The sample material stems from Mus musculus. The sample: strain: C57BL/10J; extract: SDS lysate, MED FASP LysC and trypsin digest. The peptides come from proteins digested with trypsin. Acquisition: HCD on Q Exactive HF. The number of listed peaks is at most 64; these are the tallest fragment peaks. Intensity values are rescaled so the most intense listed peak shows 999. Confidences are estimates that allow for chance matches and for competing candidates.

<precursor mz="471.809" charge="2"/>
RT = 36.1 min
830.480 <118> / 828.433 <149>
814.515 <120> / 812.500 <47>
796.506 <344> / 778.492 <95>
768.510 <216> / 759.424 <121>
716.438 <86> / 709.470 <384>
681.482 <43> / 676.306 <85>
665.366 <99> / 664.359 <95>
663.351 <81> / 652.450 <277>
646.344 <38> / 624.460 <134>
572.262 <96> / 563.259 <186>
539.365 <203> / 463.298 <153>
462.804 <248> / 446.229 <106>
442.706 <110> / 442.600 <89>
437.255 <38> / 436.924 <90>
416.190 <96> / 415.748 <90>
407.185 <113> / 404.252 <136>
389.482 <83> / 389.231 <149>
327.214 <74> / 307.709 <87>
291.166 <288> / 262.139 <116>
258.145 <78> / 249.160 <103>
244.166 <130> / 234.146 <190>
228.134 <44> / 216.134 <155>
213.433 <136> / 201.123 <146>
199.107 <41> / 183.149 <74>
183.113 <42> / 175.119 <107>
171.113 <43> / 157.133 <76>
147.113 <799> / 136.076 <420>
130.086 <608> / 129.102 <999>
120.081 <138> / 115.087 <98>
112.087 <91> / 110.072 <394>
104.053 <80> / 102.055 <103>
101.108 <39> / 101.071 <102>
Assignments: 147.113 y1, 234.146 y2, 291.166 y3, 404.252 y4, 171.113 b2, 327.214 b3, 539.365 b5, 652.450 b6, 709.470 b7, 796.506 b8, 129.102 y1-H2O, 130.086 y1-NH3, 216.134 y2-H2O, 812.500 y8-NH3, 778.492 b8-H2O, 624.460 a6, 681.482 a7, 768.510 a8, 462.804 precursor-H2O 2+, 463.298 precursor-NH3 2+, 258.145 internal LGS, 101.108 Imm-K, 112.087 Imm-R-NH3
First choice: LGRVILGSK
Reliability: 0.99
Other contenders: none
Modified residues: none
Chemical formula: C42H79N13O11
Monoisotopic mass: 941.6022 Da
Intensity explained: 55%
Bonds covered: 6 of 8
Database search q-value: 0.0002